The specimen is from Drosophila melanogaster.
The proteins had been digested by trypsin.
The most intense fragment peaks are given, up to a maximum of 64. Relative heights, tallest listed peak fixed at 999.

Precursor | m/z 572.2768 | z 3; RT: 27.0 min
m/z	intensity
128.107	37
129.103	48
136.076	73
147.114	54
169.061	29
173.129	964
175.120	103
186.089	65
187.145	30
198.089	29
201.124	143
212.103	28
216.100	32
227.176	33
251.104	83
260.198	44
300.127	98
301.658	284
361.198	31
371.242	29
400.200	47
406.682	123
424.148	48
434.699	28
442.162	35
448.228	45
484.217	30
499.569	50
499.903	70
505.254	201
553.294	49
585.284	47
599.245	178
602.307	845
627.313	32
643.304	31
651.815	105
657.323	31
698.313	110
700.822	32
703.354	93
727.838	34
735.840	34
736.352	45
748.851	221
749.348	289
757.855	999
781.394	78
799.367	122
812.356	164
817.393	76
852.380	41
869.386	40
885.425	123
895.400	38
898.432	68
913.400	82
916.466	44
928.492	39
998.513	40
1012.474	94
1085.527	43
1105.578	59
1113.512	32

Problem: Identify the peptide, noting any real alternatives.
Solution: SLPDRDDVNTPGSWR (prob. 99%)

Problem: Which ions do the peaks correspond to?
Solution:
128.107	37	none
129.103	48	none
136.076	73	none
147.114	54	none
169.061	29	none
173.129	964	a(2)
175.120	103	y(1)
186.089	65	none
187.145	30	none
198.089	29	int. NT-H2O
201.124	143	b(2)
212.103	28	none
216.100	32	int. NT
227.176	33	none
251.104	83	none
260.198	44	none
300.127	98	none
301.658	284	y(5)²⁺
361.198	31	y(2)
371.242	29	none
400.200	47	y(7)-H2O²⁺
406.682	123	none
424.148	48	none
434.699	28	none
442.162	35	none
448.228	45	y(3)
484.217	30	int. PDRD
499.569	50	none
499.903	70	none
505.254	201	y(4)
553.294	49	none
585.284	47	y(5)-NH3
599.245	178	int. PDRDD
602.307	845	y(5)
627.313	32	none
643.304	31	y(11)-NH3²⁺
651.815	105	y(11)²⁺
657.323	31	none
698.313	110	int. PDRDDV
700.822	32	y(12)-NH3²⁺
703.354	93	y(6)
727.838	34	none
735.840	34	none
736.352	45	none
748.851	221	y(13)-H2O²⁺
749.348	289	y(13)-NH3²⁺
757.855	999	y(13)²⁺
781.394	78	none
799.367	122	b(7)
812.356	164	none
817.393	76	y(7)
852.380	41	none
869.386	40	none
885.425	123	none
895.400	38	none
898.432	68	b(8)
913.400	82	none
916.466	44	y(8)
928.492	39	none
998.513	40	none
1012.474	94	b(9)
1085.527	43	a(10)
1105.578	59	none
1113.512	32	b(10)